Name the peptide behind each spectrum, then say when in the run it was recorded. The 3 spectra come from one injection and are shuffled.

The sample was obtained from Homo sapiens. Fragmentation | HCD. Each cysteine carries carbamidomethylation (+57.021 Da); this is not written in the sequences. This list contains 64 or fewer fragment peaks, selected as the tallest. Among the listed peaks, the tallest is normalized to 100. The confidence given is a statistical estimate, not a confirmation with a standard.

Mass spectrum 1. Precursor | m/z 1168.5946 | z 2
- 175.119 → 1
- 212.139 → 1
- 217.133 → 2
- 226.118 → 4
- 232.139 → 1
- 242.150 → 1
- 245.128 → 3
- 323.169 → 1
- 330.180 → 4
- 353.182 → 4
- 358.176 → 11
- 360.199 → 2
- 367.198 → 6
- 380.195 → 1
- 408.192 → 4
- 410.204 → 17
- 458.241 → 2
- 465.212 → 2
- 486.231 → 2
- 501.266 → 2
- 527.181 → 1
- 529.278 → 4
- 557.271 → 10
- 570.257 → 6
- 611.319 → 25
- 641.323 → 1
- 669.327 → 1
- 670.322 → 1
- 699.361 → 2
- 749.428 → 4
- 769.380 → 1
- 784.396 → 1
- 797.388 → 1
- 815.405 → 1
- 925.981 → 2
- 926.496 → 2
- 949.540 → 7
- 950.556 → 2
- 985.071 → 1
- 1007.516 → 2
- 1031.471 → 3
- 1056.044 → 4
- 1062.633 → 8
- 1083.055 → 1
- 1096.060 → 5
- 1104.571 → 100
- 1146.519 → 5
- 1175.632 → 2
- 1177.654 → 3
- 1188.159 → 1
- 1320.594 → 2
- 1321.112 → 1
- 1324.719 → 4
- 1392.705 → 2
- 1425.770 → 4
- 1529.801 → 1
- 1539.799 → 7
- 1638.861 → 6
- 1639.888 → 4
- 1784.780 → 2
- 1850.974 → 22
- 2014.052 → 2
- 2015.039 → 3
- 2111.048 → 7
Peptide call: GAPPYPDVNTFDITVYLLQGR, 99%
Annotated peaks: {"y(1)": 175.119, "y(2)": 232.139, "y(3)": 360.199, "y(6)": 749.428, "y(8)": 949.540, "y(9)": 1062.633, "y(10)": 1177.654, "y(11)": 1324.719, "y(12)": 1425.770, "y(13)": 1539.799, "y(14)": 1638.861, "y(16)": 1850.974, "y(16)^2+": 925.981, "y(17)": 2014.052, "y(17)^2+": 1007.516, "y(18)": 2111.048, "y(18)^2+": 1056.044, "y(19)^2+": 1104.571, "b(3)": 226.118, "b(4)": 323.169, "b(5)": 486.231, "b(8)": 797.388, "y(19)-17^2+": 1096.060, "a(5)": 458.241, "int LQ": 242.150, "int PPY": 358.176, "int PPYPD": 570.257, "int PPYPDV": 669.327, "y(17) iso1": 2015.039}
Elution time: 45.8 minutes

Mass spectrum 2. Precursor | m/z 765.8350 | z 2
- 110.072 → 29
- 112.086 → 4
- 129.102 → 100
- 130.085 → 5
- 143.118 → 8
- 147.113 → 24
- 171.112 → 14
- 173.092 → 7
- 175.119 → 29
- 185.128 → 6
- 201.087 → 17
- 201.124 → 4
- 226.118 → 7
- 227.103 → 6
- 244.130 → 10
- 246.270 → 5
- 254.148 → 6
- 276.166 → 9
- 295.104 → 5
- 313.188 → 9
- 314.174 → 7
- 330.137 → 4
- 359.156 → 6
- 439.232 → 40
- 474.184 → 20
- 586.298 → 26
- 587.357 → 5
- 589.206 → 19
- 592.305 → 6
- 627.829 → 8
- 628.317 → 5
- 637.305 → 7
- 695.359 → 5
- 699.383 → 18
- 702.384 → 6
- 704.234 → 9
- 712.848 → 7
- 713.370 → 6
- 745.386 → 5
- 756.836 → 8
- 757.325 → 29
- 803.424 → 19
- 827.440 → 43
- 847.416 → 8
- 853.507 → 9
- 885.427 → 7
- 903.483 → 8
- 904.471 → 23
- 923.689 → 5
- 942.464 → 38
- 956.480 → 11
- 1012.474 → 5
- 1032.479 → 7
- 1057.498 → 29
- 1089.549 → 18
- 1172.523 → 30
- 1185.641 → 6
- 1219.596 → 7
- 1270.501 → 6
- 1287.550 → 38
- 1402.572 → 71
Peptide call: KDDDDDQLFYTR, 90%
Annotated peaks: {"y(1)": 175.119, "y(2)": 276.166, "y(3)": 439.232, "y(4)": 586.298, "y(5)": 699.383, "y(6)": 827.440, "y(7)": 942.464, "y(8)": 1057.498, "y(9)": 1172.523, "y(10)": 1287.550, "y(11)": 1402.572, "b(2)": 244.130, "b(3)": 359.156, "b(4)": 474.184, "b(5)": 589.206, "b(6)": 704.234, "b(2)-18": 226.118, "b(2)-17": 227.103, "p-18^2+": 756.836, "p-17^2+": 757.325, "imm R-17": 112.086}
Elution time: 24.0 minutes

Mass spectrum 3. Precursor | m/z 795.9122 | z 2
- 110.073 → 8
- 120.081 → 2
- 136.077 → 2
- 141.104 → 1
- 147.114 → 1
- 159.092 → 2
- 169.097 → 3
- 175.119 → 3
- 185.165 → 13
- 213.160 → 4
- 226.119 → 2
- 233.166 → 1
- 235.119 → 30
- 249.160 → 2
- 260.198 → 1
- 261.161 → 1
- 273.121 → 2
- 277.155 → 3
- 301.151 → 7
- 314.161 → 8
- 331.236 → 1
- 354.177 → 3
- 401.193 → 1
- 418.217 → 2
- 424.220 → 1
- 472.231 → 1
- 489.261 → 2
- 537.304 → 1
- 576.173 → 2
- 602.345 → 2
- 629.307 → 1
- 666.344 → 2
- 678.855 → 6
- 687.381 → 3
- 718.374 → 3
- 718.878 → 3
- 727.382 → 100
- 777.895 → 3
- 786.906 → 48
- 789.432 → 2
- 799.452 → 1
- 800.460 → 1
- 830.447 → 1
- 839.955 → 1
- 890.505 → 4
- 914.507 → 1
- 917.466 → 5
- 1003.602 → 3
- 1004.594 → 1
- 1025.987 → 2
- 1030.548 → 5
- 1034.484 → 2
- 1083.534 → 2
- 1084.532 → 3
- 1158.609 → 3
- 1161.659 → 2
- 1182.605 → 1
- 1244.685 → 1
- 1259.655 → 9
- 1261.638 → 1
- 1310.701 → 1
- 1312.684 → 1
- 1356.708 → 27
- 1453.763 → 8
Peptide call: HPPTQLEWLAGWR, 99%
Annotated peaks: {"y(1)": 175.119, "y(3)": 418.217, "y(4)": 489.261, "y(5)": 602.345, "y(7)": 917.466, "y(8)": 1030.548, "y(9)": 1158.609, "y(10)": 1259.655, "y(11)": 1356.708, "y(11)^2+": 678.855, "y(12)": 1453.763, "y(12)^2+": 727.382, "b(2)": 235.119, "y(3)-17": 401.193, "y(4)-17": 472.231, "y(12)-18^2+": 718.374, "y(12)-17^2+": 718.878, "b(3)-18": 314.161, "p-18^2+": 786.906, "int PPTQ": 424.220, "int PPTQL": 537.304, "int PPTQLE": 666.344, "imm H": 110.073, "imm W": 159.092}
Elution time: 39.3 minutes